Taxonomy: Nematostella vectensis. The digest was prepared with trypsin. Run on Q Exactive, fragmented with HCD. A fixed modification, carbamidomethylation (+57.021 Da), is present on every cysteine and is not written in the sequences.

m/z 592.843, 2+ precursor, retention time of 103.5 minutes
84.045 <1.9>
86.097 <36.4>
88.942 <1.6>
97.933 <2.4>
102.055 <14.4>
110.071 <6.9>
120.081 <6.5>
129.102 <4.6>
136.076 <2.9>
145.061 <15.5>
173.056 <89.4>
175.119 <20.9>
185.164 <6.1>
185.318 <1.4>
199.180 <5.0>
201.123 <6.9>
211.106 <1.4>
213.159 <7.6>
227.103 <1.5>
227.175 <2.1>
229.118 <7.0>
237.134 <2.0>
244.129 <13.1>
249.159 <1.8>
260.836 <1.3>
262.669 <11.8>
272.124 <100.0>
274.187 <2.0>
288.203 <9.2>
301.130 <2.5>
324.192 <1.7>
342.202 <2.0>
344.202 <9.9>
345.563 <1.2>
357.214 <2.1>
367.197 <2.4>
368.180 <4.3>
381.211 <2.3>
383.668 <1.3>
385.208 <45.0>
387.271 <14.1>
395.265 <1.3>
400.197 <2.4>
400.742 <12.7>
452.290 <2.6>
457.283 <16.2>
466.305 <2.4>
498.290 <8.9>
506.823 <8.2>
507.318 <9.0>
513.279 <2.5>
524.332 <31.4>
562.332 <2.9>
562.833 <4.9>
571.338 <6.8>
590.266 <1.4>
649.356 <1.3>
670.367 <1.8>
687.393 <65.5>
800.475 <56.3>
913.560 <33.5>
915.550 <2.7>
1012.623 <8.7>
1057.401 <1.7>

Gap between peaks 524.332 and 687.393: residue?
Peak-to-peak difference 163.061; matches tyrosine (Y), residue mass 163.063.

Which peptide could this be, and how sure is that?
(carb)-EVLLYHVIR (90%)

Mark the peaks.
175.119 → y1+
288.203 → y2+
387.271 → y3+
524.332 → y4+
262.669 → y4++
687.393 → y5+
344.202 → y5++
800.475 → y6+
400.742 → y6++
913.560 → y7+
457.283 → y7++
1012.623 → y8+
506.823 → y8++
173.056 → b1+
272.124 → b2+
385.208 → b3+
498.290 → b4+
670.367 → y5-NH3+
367.197 → b3-H2O+
145.061 → a1+
244.129 → a2+
357.214 → a3+
185.164 → internal VL-CO
199.180 → internal LL-CO
213.159 → internal VL
227.175 → internal LL
237.134 → internal HV
301.130 → internal YH
400.197 → internal YHV
513.279 → internal LYHV
84.045 → immonium E-H2O
86.097 → immonium L/I
102.055 → immonium E
110.071 → immonium H
136.076 → immonium Y